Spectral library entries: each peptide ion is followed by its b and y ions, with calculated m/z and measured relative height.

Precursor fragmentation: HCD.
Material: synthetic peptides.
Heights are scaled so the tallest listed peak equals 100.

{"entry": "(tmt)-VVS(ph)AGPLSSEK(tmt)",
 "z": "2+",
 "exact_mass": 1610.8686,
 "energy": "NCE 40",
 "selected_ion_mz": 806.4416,
 "m_z": [329.239,376.276,428.307,445.263,505.318,592.350,679.382,792.466,889.519,946.541,1017.578],
 "height": [100.0,53.0,31.0,1.0,17.0,22.0,25.0,3.0,13.0,14.0,5.0],
 "assignment": ["b1","y1","b2","y6(2+)","y2","y3","y4","y5","y6","y7","y8"]}

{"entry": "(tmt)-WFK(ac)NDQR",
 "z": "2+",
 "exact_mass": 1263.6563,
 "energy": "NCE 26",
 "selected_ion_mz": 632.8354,
 "m_z": [175.119,303.178,416.250,563.318,702.353,733.423,847.466,849.421,962.493,1090.552],
 "height": [5.0,100.0,6.0,3.0,1.0,4.0,2.0,4.0,43.0,2.0],
 "assignment": ["y1","y2","b1","b2","y5","b3","b4","y6","b5","b6"]}

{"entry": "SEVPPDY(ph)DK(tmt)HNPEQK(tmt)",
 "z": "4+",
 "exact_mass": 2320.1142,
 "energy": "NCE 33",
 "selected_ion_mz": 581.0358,
 "m_z": [217.082,316.150,365.718,376.276,422.740,491.269,504.334,604.629,636.980,669.331,669.898,730.430,844.473,954.966],
 "height": [69.0,5.0,14.0,17.0,4.0,4.0,25.0,7.0,51.0,100.0,8.0,46.0,7.0,9.0],
 "assignment": ["b2","b3","y4(2+)","y1","y5(2+)","y6(2+)","y2","y10(3+)","y11(3+)","y12(3+)","y7(2+)","y4","y5","y11(2+)"]}

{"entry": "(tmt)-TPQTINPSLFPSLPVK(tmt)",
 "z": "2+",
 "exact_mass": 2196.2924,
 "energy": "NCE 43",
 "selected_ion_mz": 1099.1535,
 "m_z": [331.218,376.276,475.344,556.329,572.397,657.377,685.481,714.427,770.461,772.513,869.566,884.504,885.522,981.557,1016.634,1068.589,1181.673,1313.803,1328.741],
 "height": [78.0,75.0,10.0,24.0,100.0,35.0,10.0,2.0,13.0,3.0,20.0,20.0,5.0,1.0,4.0,5.0,2.0,1.0,1.0],
 "assignment": ["b1","y1","y2","b3","y3","b4","y4","y11(2+)","b5","y5","y6","b6","y14(2+)","b7","y7","b8","b9","y10","b10"]}

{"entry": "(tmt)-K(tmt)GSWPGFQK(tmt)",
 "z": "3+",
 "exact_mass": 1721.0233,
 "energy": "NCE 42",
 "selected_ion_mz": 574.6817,
 "m_z": [294.218,322.728,366.244,376.276,403.242,459.284,504.334,536.321,587.428,609.855,644.450,651.403,673.885,708.424,731.482,805.477,917.561,991.556,1071.635,1135.610,1346.762],
 "height": [6.0,15.0,85.0,100.0,15.0,37.0,49.0,28.0,14.0,8.0,11.0,27.0,7.0,63.0,36.0,82.0,18.0,3.0,4.0,7.0,4.0],
 "assignment": ["b1(2+)","b2(2+)","b3(2+)","y1","y5(2+)","b4(2+)","y2","b6(2+)","b1","b7(2+)","b2","y3","b8(2+)","y4","b3","y5","b4","y6","b6","y8","b8"]}

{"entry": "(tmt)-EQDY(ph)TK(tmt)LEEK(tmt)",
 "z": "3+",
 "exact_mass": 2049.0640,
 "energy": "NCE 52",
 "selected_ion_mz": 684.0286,
 "m_z": [359.213,376.276,487.271,505.318,602.298,634.361,747.445,845.328,946.376],
 "height": [100.0,61.0,26.0,30.0,98.0,21.0,16.0,10.0,3.0],
 "assignment": ["b1","y1","b2","y2","b3","y3","y4","b4","b5"]}

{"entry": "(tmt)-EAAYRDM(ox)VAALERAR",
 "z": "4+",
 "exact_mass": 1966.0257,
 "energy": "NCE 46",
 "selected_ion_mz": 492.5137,
 "m_z": [175.119,201.632,246.156,266.154,322.696,358.214,359.213,383.201,393.733,402.257,410.729,430.250,443.267,468.243,501.287,531.300,541.761,591.295,626.813,644.384,662.332,664.350,715.421,786.458,935.478],
 "height": [93.0,43.0,47.0,9.0,10.0,23.0,66.0,4.0,41.0,31.0,20.0,100.0,27.0,100.0,97.0,7.0,11.0,4.0,2.0,5.0,1.0,21.0,5.0,7.0,2.0],
 "assignment": ["y1","y3(2+)","y2","y4(2+)","y5(2+)","y6(2+)","b1","y10(3+)","y7(2+)","y3","b5(2+)","b2","y8(2+)","b6(2+)","b3","y4","b7(2+)","b8(2+)","b9(2+)","y5","b10(2+)","b4","y6","y7","b6"]}

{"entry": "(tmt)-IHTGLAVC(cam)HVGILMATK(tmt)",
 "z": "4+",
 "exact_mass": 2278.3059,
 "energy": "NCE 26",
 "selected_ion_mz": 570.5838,
 "m_z": [239.165,240.660,274.684,291.184,319.695,343.254,376.237,376.276,406.892,411.755,439.915,453.588,458.922,461.290,477.323,480.313,496.617,510.290,534.311,541.305,548.361,581.361,599.863,609.834,638.382,659.369,679.401,679.878,687.879,729.412,744.421,751.466,764.931,792.485,800.963,821.473,822.503,849.983,866.484,902.002,921.572,962.591,1061.659,1081.603],
 "height": [8.0,5.0,2.0,8.0,19.0,17.0,9.0,82.0,16.0,23.0,10.0,5.0,62.0,10.0,97.0,17.0,27.0,3.0,13.0,21.0,100.0,3.0,2.0,36.0,7.0,24.0,72.0,4.0,89.0,5.0,91.0,5.0,6.0,28.0,69.0,4.0,6.0,3.0,10.0,5.0,9.0,19.0,3.0,7.0],
 "assignment": ["y2(2+)","b2(2+)","y3(2+)","b3(2+)","b4(2+)","b1","b5(2+)","y1","b9(3+)","b6(2+)","b10(3+)","y10(3+)","b11(3+)","b7(2+)","y2","b2","b12(3+)","y12(3+)","b13(3+)","b8(2+)","y3","b3","y9(2+)","b9(2+)","b4","b10(2+)","y4","y10(2+)","b11(2+)","y11(2+)","b12(2+)","b5","y12(2+)","y5","b13(2+)","y13(2+)","b6","y14(2+)","b14(2+)","b15(2+)","b7","y7","y8","b8"]}

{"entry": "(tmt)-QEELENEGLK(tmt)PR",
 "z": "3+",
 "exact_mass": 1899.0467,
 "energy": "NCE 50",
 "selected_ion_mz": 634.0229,
 "m_z": [175.119,272.172,358.229,400.271,487.271,616.314,629.430,729.398,742.514,799.535,858.441,928.578,972.484,1042.621,1101.526,1158.548,1171.663,1284.747],
 "height": [38.0,44.0,58.0,7.0,76.0,100.0,7.0,25.0,2.0,12.0,17.0,2.0,8.0,4.0,3.0,2.0,3.0,2.0],
 "assignment": ["y1","y2","b1","y5(2+)","b2","b3","y3","b4","y4","y5","b5","y6","b6","y7","b7","b8","y8","y9"]}

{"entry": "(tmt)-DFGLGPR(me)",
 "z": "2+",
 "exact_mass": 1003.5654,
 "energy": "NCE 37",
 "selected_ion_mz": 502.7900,
 "m_z": [189.135,286.187,343.209,345.197,456.293,492.266,513.314,549.287,660.383,662.371,719.393,816.445],
 "height": [41.0,10.0,14.0,68.0,6.0,22.0,21.0,98.0,100.0,62.0,100.0,8.0],
 "assignment": ["y1","y2","y3","b1","y4","b2","y5","b3","y6","b4","b5","b6"]}

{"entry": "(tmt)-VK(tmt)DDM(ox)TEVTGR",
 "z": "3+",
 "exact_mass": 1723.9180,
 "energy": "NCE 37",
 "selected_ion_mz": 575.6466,
 "m_z": [175.119,232.140,329.239,333.188,343.752,401.265,432.257,458.779,532.297,561.299,582.820,647.342,662.347,696.876,698.851,747.400,775.910,809.382,924.409],
 "height": [20.0,6.0,8.0,4.0,5.0,63.0,17.0,100.0,4.0,33.0,5.0,16.0,9.0,7.0,3.0,4.0,9.0,9.0,5.0],
 "assignment": ["y1","y2","b1","y3","b2(2+)","b3(2+)","y4","b4(2+)","b5(2+)","y5","b6(2+)","b7(2+)","y6","b8(2+)","y10(2+)","b9(2+)","b10(2+)","y7","y8"]}

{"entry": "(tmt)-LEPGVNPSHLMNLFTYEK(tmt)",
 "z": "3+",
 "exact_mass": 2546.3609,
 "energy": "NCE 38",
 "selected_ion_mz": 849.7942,
 "m_z": [343.254,376.276,472.297,505.318,569.350,572.316,580.817,626.371,637.359,668.382,694.378,702.879,725.440,759.900,762.908,769.429,816.443,839.482,854.950,889.977,916.498,936.535,1023.567,1029.582,1038.543,1143.625,1160.626,1274.665,1387.749,1524.808],
 "height": [25.0,58.0,88.0,40.0,3.0,27.0,54.0,42.0,37.0,42.0,2.0,13.0,56.0,26.0,3.0,51.0,8.0,100.0,1.0,2.0,48.0,5.0,59.0,15.0,2.0,20.0,4.0,22.0,8.0,2.0],
 "assignment": ["b1","y1","b2","y2","b3","y7(2+)","b9(2+)","b4","b10(2+)","y3","y9(2+)","b11(2+)","b5","b12(2+)","y10(2+)","y4","b13(2+)","b6","y12(2+)","b14(2+)","y5","b7","b8","y6","y16(2+)","y7","b9","y8","y9","y10"]}

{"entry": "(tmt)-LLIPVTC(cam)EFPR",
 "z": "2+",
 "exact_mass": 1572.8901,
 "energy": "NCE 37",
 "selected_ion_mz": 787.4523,
 "m_z": [175.119,272.172,343.254,419.240,456.338,503.245,548.283,569.422,666.475,708.313,765.544,809.361,866.591,908.429,1005.482,1026.622,1118.566,1155.665,1231.650,1302.733],
 "height": [7.0,14.0,65.0,20.0,100.0,2.0,3.0,70.0,1.0,3.0,9.0,5.0,5.0,3.0,90.0,2.0,21.0,6.0,27.0,3.0],
 "assignment": ["y1","y2","b1","y3","b2","y8(2+)","y4","b3","b4","y5","b5","y6","b6","y7","y8","b7","y9","b8","y10","b9"]}

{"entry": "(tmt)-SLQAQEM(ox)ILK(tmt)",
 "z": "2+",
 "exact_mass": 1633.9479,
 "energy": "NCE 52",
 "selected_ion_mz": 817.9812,
 "m_z": [317.202,376.276,430.286,489.360,558.345,602.444,629.382,757.441,886.483],
 "height": [100.0,24.0,55.0,9.0,40.0,1.0,13.0,8.0,3.0],
 "assignment": ["b1","y1","b2","y2","b3","y3","b4","b5","b6"]}